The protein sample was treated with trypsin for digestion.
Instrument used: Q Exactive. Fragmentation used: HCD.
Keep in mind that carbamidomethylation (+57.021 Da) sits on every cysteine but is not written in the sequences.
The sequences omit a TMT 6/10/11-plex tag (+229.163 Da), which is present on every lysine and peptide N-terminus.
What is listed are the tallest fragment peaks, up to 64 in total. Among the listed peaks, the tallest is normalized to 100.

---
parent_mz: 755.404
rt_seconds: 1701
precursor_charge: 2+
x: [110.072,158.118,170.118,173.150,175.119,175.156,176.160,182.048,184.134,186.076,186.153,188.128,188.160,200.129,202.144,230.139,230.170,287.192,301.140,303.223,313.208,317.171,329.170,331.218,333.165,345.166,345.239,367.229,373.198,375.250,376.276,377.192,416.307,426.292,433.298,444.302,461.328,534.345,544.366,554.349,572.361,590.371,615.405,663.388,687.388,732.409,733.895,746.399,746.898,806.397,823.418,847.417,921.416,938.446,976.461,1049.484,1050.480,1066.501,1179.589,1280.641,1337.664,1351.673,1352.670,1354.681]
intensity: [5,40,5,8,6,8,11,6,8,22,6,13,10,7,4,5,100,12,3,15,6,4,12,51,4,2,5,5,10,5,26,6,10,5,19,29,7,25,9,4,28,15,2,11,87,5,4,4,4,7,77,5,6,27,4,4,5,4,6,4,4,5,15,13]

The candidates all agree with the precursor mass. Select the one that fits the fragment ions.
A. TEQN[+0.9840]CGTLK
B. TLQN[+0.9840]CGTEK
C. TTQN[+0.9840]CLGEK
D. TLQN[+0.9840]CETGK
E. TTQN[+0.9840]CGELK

D, peptide TLQN[+0.9840]CETGK. Number of matched b and y ions: 3 for A, 11 for B, 3 for C, 14 for D and 3 for E.

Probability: 99%
Fragment matches: intact tag = 230.170, a1 = 303.223, b1 = 331.218, y1 = 376.276, a2 = 416.307, b2-H2O = 426.292, y2 = 433.298, b2 = 444.302, y3 = 534.345, a3 = 544.366, b3-H2O = 554.349, b3 = 572.361, y4 = 663.388, b4 = 687.388, p-H2O^2 = 746.399, p-H2O^2+i = 746.898, y5-NH3 = 806.397, y5 = 823.418, b5 = 847.417, y6-NH3 = 921.416, y6 = 938.446, b6 = 976.461, y7-NH3 = 1049.484, y7-NH3+i = 1050.480, y7 = 1066.501, y8 = 1179.589